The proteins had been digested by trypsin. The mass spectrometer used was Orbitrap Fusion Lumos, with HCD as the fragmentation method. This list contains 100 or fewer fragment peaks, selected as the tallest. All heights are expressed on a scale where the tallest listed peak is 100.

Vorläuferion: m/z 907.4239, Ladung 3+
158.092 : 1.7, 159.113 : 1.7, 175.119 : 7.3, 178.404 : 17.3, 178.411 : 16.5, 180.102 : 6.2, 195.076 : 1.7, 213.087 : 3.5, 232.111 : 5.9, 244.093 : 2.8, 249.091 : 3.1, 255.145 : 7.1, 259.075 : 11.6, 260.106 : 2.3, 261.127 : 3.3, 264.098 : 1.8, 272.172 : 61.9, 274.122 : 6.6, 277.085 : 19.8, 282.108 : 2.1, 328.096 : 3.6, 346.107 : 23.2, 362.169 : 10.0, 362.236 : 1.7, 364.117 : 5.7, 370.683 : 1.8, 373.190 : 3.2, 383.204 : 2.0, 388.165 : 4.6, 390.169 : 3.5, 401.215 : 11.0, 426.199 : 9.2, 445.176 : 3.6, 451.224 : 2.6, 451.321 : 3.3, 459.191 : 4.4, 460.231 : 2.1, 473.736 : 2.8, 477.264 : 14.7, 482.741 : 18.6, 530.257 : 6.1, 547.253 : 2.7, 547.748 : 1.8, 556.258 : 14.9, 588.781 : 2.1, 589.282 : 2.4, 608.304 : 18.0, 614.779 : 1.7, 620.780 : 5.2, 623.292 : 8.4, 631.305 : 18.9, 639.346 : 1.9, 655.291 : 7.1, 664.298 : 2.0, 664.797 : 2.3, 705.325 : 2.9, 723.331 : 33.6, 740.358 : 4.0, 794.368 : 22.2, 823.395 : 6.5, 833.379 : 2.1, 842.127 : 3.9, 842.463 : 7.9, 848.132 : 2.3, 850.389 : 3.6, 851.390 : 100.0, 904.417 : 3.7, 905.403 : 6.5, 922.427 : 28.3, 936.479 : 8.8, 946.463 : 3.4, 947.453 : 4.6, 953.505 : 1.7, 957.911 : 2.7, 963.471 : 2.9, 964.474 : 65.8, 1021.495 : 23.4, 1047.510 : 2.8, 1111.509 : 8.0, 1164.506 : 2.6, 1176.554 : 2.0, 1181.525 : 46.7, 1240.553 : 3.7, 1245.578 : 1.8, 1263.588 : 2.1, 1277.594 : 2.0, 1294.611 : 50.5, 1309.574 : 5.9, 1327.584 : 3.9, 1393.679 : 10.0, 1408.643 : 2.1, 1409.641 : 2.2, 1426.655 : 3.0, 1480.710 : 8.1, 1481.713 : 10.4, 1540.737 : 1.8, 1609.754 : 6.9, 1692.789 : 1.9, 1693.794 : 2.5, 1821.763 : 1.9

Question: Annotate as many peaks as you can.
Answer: 158.092 y1-17; 175.119 y1; 232.111 int(C(cam)V-28); 244.093 int(DQ); 249.091 int(M(ox)E-28); 255.145 y2-17; 259.075 int(M(ox)E-18); 260.106 int(C(cam)V); 261.127 int(IM(ox)); 272.172 y2; 274.122 int(LC(cam)); 277.085 int(M(ox)E); 346.107 int(M(ox)ES-18); 362.236 b1; 364.117 int(M(ox)ES); 373.190 int(VLC(cam)); 383.204 y3-18; 388.165 int(C(cam)VQ); 390.169 int(IM(ox)E); 401.215 y3; 477.264 b2; 530.257 y4; 608.304 b3; 631.305 y5; 705.325 b4-18; 723.331 b4; 794.368 y6; 823.395 a5; 833.379 b5-18; 851.390 b5; 904.417 y7-18; 905.403 y7-17; 922.427 y7; 936.479 a6; 946.463 b6-18; 947.453 b6-17; 964.474 b6; 1021.495 y8; 1047.510 b7-64; 1111.509 b7; 1164.506 y9-17; 1176.554 b8-64; 1181.525 y9; 1240.553 b8; 1263.588 b9-64; 1277.594 y10-17; 1294.611 y10; 1309.574 b9-18; 1327.584 b9; 1393.679 y11; 1408.643 b10-18; 1409.641 b10-18 13C; 1426.655 b10; 1480.710 y12; 1481.713 y12 13C; 1609.754 y13; 1692.789 y14-64; 1693.794 y14-64 13C

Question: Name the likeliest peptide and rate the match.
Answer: (tmtpro)-GDMDQIM(ox)ESVLC(cam)VQYTEEPR (near certain)

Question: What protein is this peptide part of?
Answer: DnaJ homolog subfamily C member 9 (DNAJC9, Q8WXX5), residues 139 to 158.

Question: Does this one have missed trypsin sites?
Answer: Zero.

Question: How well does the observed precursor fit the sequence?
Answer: With a calculated m/z of 907.4227, the error comes to +1.3 ppm.